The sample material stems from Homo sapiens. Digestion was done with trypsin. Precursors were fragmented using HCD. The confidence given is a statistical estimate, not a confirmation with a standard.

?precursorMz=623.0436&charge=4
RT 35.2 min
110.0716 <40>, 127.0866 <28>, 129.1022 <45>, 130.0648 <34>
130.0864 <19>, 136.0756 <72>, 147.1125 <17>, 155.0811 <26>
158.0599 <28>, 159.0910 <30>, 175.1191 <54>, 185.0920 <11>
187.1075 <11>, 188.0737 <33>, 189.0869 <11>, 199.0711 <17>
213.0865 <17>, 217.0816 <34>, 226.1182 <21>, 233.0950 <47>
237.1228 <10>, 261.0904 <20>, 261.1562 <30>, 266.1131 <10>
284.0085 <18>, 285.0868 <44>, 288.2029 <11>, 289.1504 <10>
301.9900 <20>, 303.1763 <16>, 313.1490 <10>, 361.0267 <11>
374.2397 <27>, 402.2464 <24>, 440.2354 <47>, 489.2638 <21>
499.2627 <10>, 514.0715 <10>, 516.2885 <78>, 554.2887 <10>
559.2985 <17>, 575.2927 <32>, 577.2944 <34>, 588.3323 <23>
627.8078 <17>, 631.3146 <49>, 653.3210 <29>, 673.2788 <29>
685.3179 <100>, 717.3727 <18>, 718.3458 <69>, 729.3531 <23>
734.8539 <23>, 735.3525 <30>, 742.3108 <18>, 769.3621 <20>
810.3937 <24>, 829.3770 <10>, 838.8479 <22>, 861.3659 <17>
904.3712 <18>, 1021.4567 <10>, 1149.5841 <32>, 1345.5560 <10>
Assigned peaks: 175.1191 y1 +R; 288.2029 y2 +I; 402.2464 y3 +N; 516.2885 y4 +N; 631.3146 y5 +D; 718.3458 y6 +S; 1021.4567 y9 +SSE; 810.3937 b6; 554.2887 b9^2 +PSL; 627.8078 b10^2 +M[+15.9949]; 685.3179 b11^2 +D; 734.8539 b12^2 +V; 499.2627 y4-17; 829.3770 y7-18; 185.0920 b2-18; 313.1490 b3-18; 769.3621 b13-18^2; 110.0716 imm(H); 159.0910 imm(W); 735.3525 b12^2 13C
Best candidate: TTQWHRPSLM[+15.9949]DVSSESDNNIR
Match confidence: firm
Mods: oxidation on M10
Molecular formula: C102H161N33O38S
Theoretical neutral mass: 2488.1401 Da
Error: +2.1 ppm
Explained intensity: 37%
Bonds covered: 11 of 20